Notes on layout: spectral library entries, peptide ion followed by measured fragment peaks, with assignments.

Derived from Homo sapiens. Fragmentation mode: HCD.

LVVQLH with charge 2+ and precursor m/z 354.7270
[
mass=110.0726;height=0.281 = imm. H
mass=117.1037;height=0.036
mass=156.0780;height=1.000 = y1
mass=166.0628;height=0.036
mass=171.1503;height=0.049 = VV-28 internal
mass=185.1663;height=0.894 = a2
mass=196.1461;height=0.016
mass=199.1458;height=0.043 = VV internal
mass=211.1095;height=0.062
mass=213.1614;height=0.166 = b2
mass=214.1572;height=0.015 = QL-28 internal
mass=223.1572;height=0.029
mass=224.1406;height=0.040
mass=228.1360;height=0.368 = VQ internal
mass=242.1516;height=0.026 = QL internal
mass=251.1519;height=0.121 = y2-18
mass=268.9809;height=0.031
mass=269.1628;height=0.691 = y2
mass=284.9801;height=0.011
mass=285.0117;height=0.329
mass=298.1892;height=0.034
mass=323.2109;height=0.012
mass=327.2049;height=0.156 = VVQ internal
mass=341.2219;height=0.072 = VQL internal
mass=359.2424;height=0.012
mass=379.2116;height=0.073 = y3-18
mass=380.1956;height=0.183 = y3-17
mass=397.2221;height=0.095 = y3
mass=408.1921;height=0.030
mass=440.2900;height=0.017 = b4
mass=450.2859;height=0.017
mass=458.3122;height=0.064
mass=461.2518;height=0.026
mass=478.2814;height=0.014 = y4-18
mass=479.2735;height=0.011
mass=496.2917;height=0.495 = y4
mass=595.3618;height=0.149 = y5
]
Conf.: 0.99

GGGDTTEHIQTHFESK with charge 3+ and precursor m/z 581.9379
[
mass=110.0727;height=0.409 = imm. H
mass=115.0509;height=0.789 = b2
mass=120.0820;height=0.106 = imm. F
mass=127.0515;height=0.423
mass=129.1035;height=0.393 = y1-18
mass=130.0875;height=0.137 = y1-17
mass=147.1138;height=0.151 = y1
mass=159.0930;height=0.373
mass=170.0612;height=0.098
mass=172.0727;height=0.445 = b3
mass=173.0563;height=0.122 = GD internal
mass=175.1206;height=0.090
mass=200.1406;height=0.569
mass=216.1355;height=0.104 = y2-18
mass=228.1352;height=0.110
mass=230.0784;height=0.173 = GGD internal
mass=234.1458;height=1.000 = y2
mass=251.1504;height=0.105 = HI internal
mass=267.1114;height=0.135 = EH internal
mass=287.1000;height=0.168 = b4
mass=304.1621;height=0.266
mass=343.0728;height=0.161
mass=363.1898;height=0.120 = y3
mass=368.1578;height=0.106 = TEH internal
mass=397.0849;height=0.089
mass=412.0941;height=0.097
mass=430.2078;height=0.090 = y7-17^2
mass=486.9092;height=0.117
mass=510.2607;height=0.313 = y4
mass=518.2551;height=0.131
mass=519.2488;height=0.101
mass=525.2504;height=0.101
mass=532.2507;height=0.092
mass=537.9273;height=0.138
mass=538.2552;height=0.145
mass=544.2588;height=0.140
mass=556.9247;height=0.106
mass=562.9330;height=0.118 = y15^3
mass=563.7900;height=0.376 = y9^2
mass=564.2891;height=0.504 = y9^2 13C
mass=564.5852;height=0.118
mass=570.2587;height=0.108
mass=576.2718;height=0.355
mass=619.3005;height=0.125 = y10-18^2
mass=628.8156;height=0.115
mass=647.3160;height=0.308 = y5
mass=665.3237;height=0.091
mass=678.8367;height=0.459 = y11^2
mass=679.3328;height=0.475 = y11^2 13C
mass=698.8136;height=0.103
mass=704.3221;height=0.152
mass=720.3604;height=0.106 = y12-18^2
mass=729.3571;height=0.908 = y12^2
mass=748.3640;height=0.347 = y6
mass=777.8665;height=0.174 = y13-18^2
mass=786.8718;height=0.146 = y13^2
mass=815.3854;height=0.409 = y14^2
mass=815.8770;height=0.728
mass=819.3445;height=0.120
mass=859.3974;height=0.154 = y7-17
mass=876.4263;height=0.414 = y7
mass=934.3793;height=0.562
mass=989.5051;height=0.418 = y8
mass=1225.5715;height=0.113
]
Conf.: 0.99

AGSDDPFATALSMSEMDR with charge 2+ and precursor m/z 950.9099
[
mass=120.0810;height=0.082 = imm. F
mass=126.4668;height=0.064
mass=129.0659;height=0.069 = b2
mass=136.9957;height=0.068
mass=157.1336;height=0.101 = AL-28 internal
mass=175.1193;height=0.250 = y1
mass=185.1287;height=0.280 = AL internal
mass=216.0979;height=0.092 = b3
mass=217.1334;height=0.229 = PF-28 internal
mass=237.1240;height=0.222
mass=245.1284;height=0.173 = PF internal
mass=265.1185;height=0.126
mass=268.8576;height=0.069
mass=286.1025;height=0.069
mass=313.1142;height=0.098 = b4-18
mass=316.1652;height=0.245 = PFA internal
mass=318.0936;height=0.128 = SDD internal
mass=331.1244;height=0.166 = b4
mass=341.1460;height=0.095
mass=375.1151;height=0.130 = GSDD internal
mass=380.0788;height=0.069
mass=395.2405;height=0.062
mass=421.1840;height=0.113 = y3
mass=428.1426;height=0.224 = b5-18
mass=446.1511;height=0.271 = b5
mass=545.2934;height=0.726
mass=550.2288;height=0.132 = y4
mass=553.4177;height=0.087
mass=617.0894;height=0.063
mass=619.2338;height=0.099
mass=633.2499;height=0.080
mass=658.3039;height=0.102
mass=660.3169;height=0.101
mass=690.2609;height=0.112
mass=731.3683;height=0.069
mass=761.3069;height=0.115 = b8
mass=768.2941;height=0.109 = y6
mass=846.3986;height=0.316
mass=852.6442;height=0.073
mass=855.3329;height=0.541 = y7
mass=881.4689;height=0.090
mass=959.4762;height=0.137
mass=968.4170;height=0.465 = y8
mass=1015.8942;height=0.070
mass=1039.4572;height=0.698 = y9
mass=1058.5397;height=0.191
mass=1140.5048;height=1.000 = y10
mass=1140.6106;height=0.086
mass=1193.5116;height=0.108
mass=1211.5372;height=0.739 = y11
mass=1226.7604;height=0.066
mass=1251.8729;height=0.064
mass=1275.2821;height=0.065
mass=1304.5088;height=0.066
mass=1357.6729;height=0.089
mass=1358.6047;height=0.281 = y12
mass=1434.9139;height=0.096
mass=1455.6622;height=0.824 = y13
mass=1570.6537;height=0.111
mass=1604.2621;height=0.071
mass=1616.7446;height=0.127
mass=1628.7375;height=0.077
mass=1659.0001;height=0.068
mass=1694.1193;height=0.093
]
Conf.: 0.99

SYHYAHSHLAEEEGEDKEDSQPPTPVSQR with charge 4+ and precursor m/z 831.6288
[
mass=110.0720;height=0.049 = imm. H
mass=223.1079;height=0.049 = a2
mass=293.6703;height=0.044 = y5^2
mass=296.1614;height=0.031 = PPT internal
mass=370.1511;height=0.049 = b3-18
mass=388.1625;height=0.119 = b3
mass=390.2108;height=0.040 = y3
mass=392.7198;height=0.049 = y7^2
mass=432.2418;height=0.038 = y8-18^2
mass=441.2469;height=1.000 = y8^2
mass=478.2142;height=0.053
mass=483.2058;height=0.026 = b8-18^2
mass=492.2109;height=0.081 = b8^2
mass=534.7570;height=0.055
mass=548.7539;height=0.103 = b9^2
mass=551.2272;height=0.030 = b4
mass=584.2730;height=0.071 = b10^2
mass=584.7744;height=0.073 = b10^2 13C
mass=586.3328;height=0.210 = y5
mass=588.2676;height=0.033
mass=648.7950;height=0.077 = b11^2
mass=687.3831;height=0.049 = y6
mass=713.3166;height=0.050 = b12^2
mass=713.8065;height=0.056
mass=759.3235;height=0.026 = b6
mass=765.3498;height=0.029
mass=766.3180;height=0.030
mass=769.3535;height=0.046
mass=772.3312;height=0.048 = b20^3
mass=777.8342;height=0.068 = b13^2
mass=778.0001;height=0.044
mass=778.3337;height=0.175
mass=784.4328;height=0.316 = y7
mass=797.6596;height=0.029
mass=803.3272;height=0.055
mass=806.3468;height=0.037 = b14^2
mass=809.3354;height=0.104
mass=815.0126;height=0.058 = b21^3
mass=827.3758;height=0.099 = p-17^4
mass=827.6249;height=0.147 = p-17^4 13C
mass=827.8731;height=0.115 = p-17^4 13C2
mass=842.0255;height=0.030
mass=847.3572;height=0.027 = b22^3
mass=848.3725;height=0.028
mass=870.8734;height=0.044 = b15^2
mass=871.3640;height=0.048
mass=881.4866;height=0.482 = y8
mass=889.3545;height=0.026
mass=925.4360;height=0.030
mass=928.3847;height=0.072 = b16^2
mass=979.4562;height=0.036 = y26^3
mass=1078.9910;height=0.028 = y19^2
mass=1079.4896;height=0.050 = y28^3
mass=1096.5460;height=0.027
mass=1097.4823;height=0.034
mass=1105.9833;height=0.033 = y20-17^2
mass=1114.4885;height=0.077
mass=1149.4905;height=0.028
mass=1157.9883;height=0.034 = b20^2
mass=1166.4935;height=0.029
mass=1167.5126;height=0.040
mass=1213.0187;height=0.068 = b21-18^2
mass=1213.5046;height=0.089 = b21-17^2
mass=1222.0178;height=0.204 = b21^2
]
Conf.: 0.99

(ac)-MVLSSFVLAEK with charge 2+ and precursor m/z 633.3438
[
mass=120.0812;height=0.079 = imm. F
mass=129.1026;height=0.062 = y1-18
mass=130.0865;height=0.066 = y1-17
mass=146.0636;height=0.083 = a1
mass=147.1130;height=0.119 = y1
mass=173.1287;height=0.024 = LS-28 internal
mass=174.0586;height=0.108 = b1
mass=185.1297;height=0.029 = LA internal
mass=185.1651;height=0.246 = VL-28 internal
mass=201.0876;height=0.024 = AE internal
mass=201.1237;height=0.067 = LS internal
mass=207.1129;height=0.032 = SF-28 internal
mass=213.1600;height=0.117 = VL internal
mass=219.1498;height=0.025 = FV-28 internal
mass=235.1077;height=0.030 = SF internal
mass=240.1346;height=0.039
mass=245.1321;height=0.040 = a2
mass=247.1447;height=0.028 = FV internal
mass=258.1453;height=0.121 = y2-18
mass=270.1457;height=0.018
mass=273.1270;height=1.000 = b2
mass=275.1231;height=0.017
mass=276.1558;height=0.093 = y2
mass=282.1815;height=0.053 = VLS-18 internal
mass=300.1919;height=0.061 = VLS internal
mass=304.1296;height=0.078 = SSF-18 internal
mass=314.1712;height=0.025 = LAE internal
mass=316.1662;height=0.032 = SFV-18 internal
mass=322.1404;height=0.048 = SSF internal
mass=334.1766;height=0.055 = SFV internal
mass=347.1928;height=0.301 = y3
mass=358.2161;height=0.037 = a3
mass=360.2297;height=0.024 = FVL internal
mass=386.2112;height=0.214 = b3
mass=393.2150;height=0.022
mass=403.1982;height=0.039
mass=421.2089;height=0.066 = SSFV internal
mass=429.2528;height=0.028
mass=455.2327;height=0.035 = b4-18
mass=460.2770;height=0.270 = y4
mass=473.2413;height=0.042 = b4
mass=498.2714;height=0.025
mass=500.2886;height=0.034
mass=506.2971;height=0.018
mass=516.2855;height=0.050
mass=518.2970;height=0.018
mass=524.2532;height=0.052
mass=534.2942;height=0.043
mass=542.2604;height=0.028 = b5-18
mass=559.3458;height=0.141 = y5
mass=560.3560;height=0.034
mass=569.3074;height=0.019
mass=587.3195;height=0.038
mass=605.3301;height=0.034
mass=689.3334;height=0.038 = b6-18
mass=706.4139;height=0.122 = y6
mass=734.3726;height=0.017
mass=793.4462;height=0.175 = y7
mass=844.4576;height=0.024
mass=862.4691;height=0.038 = y8-18
mass=880.4786;height=0.467 = y8
mass=890.4640;height=0.033
mass=975.5510;height=0.035 = y9-18
mass=993.5623;height=0.182 = y9
]
Conf.: 0.99